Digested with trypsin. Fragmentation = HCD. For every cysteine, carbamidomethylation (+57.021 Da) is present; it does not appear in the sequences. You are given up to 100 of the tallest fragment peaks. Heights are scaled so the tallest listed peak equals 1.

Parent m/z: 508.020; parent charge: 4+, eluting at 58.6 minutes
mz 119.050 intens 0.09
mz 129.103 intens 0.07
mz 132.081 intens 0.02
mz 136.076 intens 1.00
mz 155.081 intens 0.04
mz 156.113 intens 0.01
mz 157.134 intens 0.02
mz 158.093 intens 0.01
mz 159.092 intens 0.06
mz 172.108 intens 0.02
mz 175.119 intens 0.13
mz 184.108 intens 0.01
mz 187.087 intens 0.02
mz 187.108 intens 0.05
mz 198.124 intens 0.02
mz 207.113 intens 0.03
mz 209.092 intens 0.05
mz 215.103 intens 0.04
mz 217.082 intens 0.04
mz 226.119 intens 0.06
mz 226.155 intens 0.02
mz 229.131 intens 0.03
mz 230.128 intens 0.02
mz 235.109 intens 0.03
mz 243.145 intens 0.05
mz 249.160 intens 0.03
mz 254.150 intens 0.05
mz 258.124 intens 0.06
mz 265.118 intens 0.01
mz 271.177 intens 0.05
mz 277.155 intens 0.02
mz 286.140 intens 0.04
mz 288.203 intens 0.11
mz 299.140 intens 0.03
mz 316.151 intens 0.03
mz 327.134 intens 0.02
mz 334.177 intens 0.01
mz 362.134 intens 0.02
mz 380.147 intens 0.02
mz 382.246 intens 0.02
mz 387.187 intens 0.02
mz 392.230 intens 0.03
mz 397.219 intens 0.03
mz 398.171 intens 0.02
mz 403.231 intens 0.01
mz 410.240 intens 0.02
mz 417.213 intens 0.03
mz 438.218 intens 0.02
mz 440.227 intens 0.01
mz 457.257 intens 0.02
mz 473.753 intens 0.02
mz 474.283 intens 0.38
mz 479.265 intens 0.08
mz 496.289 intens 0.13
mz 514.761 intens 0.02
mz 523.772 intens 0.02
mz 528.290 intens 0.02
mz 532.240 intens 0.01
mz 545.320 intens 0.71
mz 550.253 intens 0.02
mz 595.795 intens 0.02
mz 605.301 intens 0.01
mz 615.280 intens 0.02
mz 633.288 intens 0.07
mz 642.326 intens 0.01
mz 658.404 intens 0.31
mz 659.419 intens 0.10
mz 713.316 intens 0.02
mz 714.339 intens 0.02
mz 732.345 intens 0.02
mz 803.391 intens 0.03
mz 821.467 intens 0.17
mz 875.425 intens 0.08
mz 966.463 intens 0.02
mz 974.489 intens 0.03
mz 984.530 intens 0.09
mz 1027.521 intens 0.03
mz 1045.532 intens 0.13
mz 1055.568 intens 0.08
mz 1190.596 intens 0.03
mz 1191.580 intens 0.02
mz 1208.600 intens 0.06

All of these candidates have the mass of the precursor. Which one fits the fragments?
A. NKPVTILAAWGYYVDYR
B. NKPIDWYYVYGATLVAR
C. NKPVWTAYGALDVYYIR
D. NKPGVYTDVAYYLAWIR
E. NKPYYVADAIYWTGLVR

It's D: NKPGVYTDVAYYLAWIR.

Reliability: 99%
Explained peaks:
ion	m/z
immonium Y	136.076
internal-PG	155.081
y1-NH3	158.093
immonium W	159.092
y1	175.119
internal-DV-CO	187.108
internal-AY-CO	207.113
internal-DV	215.103
internal-TD	217.082
b2-NH3	226.119
internal-KP	226.155
y3-NH3 2+	229.131
internal-AW-CO	230.128
internal-AY	235.109
b2	243.145
internal-YL-CO	249.160
internal-PGV	254.150
internal-AW	258.124
internal-YT	265.118
y2-NH3	271.177
internal-YL	277.155
internal-DVA	286.140
y2	288.203
internal-YY-CO	299.140
internal-TDV	316.151
internal-YY	327.134
internal-VAY	334.177
internal-YTD-H2O	362.134
internal-YTD	380.147
internal-KPGV	382.246
internal-TDVA	387.187
b4	397.219
internal-AYY	398.171
internal-PGVY	417.213
b8 2+	438.218
y3-NH3	457.257
y3	474.283
b5-NH3	479.265
b5	496.289
b10-NH3 2+	514.761
y8 2+	528.290
y4	545.320
b11-H2O 2+	595.795
internal-PGVYTD	633.288
b6-NH3	642.326
y5	658.404
y6	821.467
b8	875.425
b9	974.489
y7	984.530
b10-H2O	1027.521
b10	1045.532
y8	1055.568
b11-H2O	1190.596
b11	1208.600